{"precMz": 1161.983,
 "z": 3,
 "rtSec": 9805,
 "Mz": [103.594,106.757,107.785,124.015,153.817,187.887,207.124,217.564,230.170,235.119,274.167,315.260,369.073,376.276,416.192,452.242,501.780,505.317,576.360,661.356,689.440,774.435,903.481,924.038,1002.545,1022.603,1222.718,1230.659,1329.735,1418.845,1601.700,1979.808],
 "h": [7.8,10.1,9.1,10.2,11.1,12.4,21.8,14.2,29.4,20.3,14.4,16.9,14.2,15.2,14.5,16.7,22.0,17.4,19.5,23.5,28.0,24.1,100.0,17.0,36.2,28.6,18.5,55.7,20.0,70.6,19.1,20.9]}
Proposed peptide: [TMT6plex]-IASC[Carbamidomethyl]LEVLDVFLNQPHPVLSSFVLAEK[TMT6plex] (confident)
Monoisotopic mass: 3482.9253 Da
Matched intensity: 72%
Backbone bonds with an ion: 13 of 26
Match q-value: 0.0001
Taxon: Felis catus
Precursor neutral mass: 3482.927 Da
Annotated peaks: 376.276 = y1 | 505.317 = y2 | 576.360 = y3 | 689.440 = y4 | 1022.603 = y7 | 1222.718 = y9 | 1418.845 = y11 | 661.356 = b4 | 774.435 = b5 | 903.481 = b6 | 1002.545 = b7 | 1230.659 = b9 | 1329.735 = b10 | 315.260 = a1 | 207.124 = internal PH-CO | 235.119 = internal PH | 230.170 = intact tag

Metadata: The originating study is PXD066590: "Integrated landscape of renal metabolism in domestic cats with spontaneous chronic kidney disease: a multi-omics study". Sample origin: Felis catus. Recorded for this sample: material: kidney medulla. Protease for the digest: trypsin. MS used: Orbitrap Fusion Lumos.